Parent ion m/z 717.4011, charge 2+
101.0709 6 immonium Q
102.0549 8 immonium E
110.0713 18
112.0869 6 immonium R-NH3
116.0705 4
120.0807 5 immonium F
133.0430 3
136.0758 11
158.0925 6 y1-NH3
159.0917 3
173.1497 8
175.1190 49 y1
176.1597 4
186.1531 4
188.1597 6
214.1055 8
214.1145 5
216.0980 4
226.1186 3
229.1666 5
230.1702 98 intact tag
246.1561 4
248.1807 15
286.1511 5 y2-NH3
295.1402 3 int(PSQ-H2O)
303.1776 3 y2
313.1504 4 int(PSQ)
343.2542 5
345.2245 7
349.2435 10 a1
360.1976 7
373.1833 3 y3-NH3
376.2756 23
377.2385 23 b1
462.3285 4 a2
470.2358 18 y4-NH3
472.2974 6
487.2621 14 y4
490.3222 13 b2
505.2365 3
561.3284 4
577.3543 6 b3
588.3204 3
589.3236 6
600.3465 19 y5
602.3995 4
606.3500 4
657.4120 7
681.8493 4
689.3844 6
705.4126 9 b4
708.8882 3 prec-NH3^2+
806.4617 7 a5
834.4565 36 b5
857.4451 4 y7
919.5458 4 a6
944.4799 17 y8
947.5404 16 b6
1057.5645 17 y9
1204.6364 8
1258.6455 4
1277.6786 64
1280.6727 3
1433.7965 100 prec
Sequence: (+229.16)-FISQELPSQR [99%]
Mods: a TMT 6/10/11-plex tag on the N-terminus | Formula: C61[13C]4H105N16[15N]O19 | Calculated mass: 1432.7877 Da | Mass error: -0.0 ppm | Intensity explained: 65% | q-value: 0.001 | Protein match: Alpha/beta hydrolase domain-containing protein 17A (ABHD17A, Q96GS6) | Organism: Homo sapiens | Observed mass: 1432.788 Da | Order not shown by the fragments: P7-S8

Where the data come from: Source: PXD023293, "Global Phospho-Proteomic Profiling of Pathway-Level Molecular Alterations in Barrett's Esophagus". The sample is from Homo sapiens. Conditions of this sample: material: esophageal biopsy; multiplexed: Barrett's esophagus, paired adjacent normal and non-Barrett's control biopsies. The proteins had been digested by trypsin. Spectrometer: Q Exactive HF-X. Peaks come from MaxQuant's processed lists, in which most multiply charged fragments are given as 1+.